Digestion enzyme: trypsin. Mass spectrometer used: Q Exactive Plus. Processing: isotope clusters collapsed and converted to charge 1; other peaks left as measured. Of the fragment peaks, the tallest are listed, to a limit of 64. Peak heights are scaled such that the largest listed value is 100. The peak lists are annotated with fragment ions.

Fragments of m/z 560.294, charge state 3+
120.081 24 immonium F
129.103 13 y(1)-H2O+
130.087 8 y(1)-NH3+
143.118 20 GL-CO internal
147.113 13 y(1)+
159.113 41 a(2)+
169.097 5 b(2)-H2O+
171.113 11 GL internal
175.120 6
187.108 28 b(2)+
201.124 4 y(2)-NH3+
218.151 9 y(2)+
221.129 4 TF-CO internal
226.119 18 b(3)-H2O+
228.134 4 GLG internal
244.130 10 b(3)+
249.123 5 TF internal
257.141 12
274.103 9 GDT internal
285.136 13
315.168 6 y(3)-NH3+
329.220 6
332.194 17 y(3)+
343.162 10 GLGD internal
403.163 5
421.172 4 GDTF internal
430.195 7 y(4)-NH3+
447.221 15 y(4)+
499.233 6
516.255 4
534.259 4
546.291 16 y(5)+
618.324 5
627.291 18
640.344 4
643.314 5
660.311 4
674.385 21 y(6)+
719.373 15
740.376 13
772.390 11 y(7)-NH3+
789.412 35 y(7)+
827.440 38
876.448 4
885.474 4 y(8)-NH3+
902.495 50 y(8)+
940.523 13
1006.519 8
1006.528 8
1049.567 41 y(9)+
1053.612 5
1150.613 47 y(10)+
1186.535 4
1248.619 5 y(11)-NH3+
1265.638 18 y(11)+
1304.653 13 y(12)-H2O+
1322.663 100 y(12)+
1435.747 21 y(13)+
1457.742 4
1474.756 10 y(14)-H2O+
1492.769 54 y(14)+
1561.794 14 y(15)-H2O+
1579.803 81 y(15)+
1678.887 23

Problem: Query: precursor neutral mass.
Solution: (m/z − 1.00728) × 3 = 1677.860 Da.

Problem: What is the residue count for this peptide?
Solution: Its length is 16 residues.

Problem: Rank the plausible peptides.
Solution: VSGLGDTFIDKVDNAK (99%)

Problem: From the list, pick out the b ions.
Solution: b2 and b3.

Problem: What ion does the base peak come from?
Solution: m/z: 1322.663 | Ion: y(12)+ | Description: the last 12 residues (GDTFIDKVDNAK), charge 1+

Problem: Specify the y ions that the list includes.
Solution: y1, y2, y3, y4, y5, y6, y7, y8, y9, y10, y11, y12, y13, y14 and y15.

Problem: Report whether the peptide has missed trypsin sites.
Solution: Yes: after K11 (1 in all).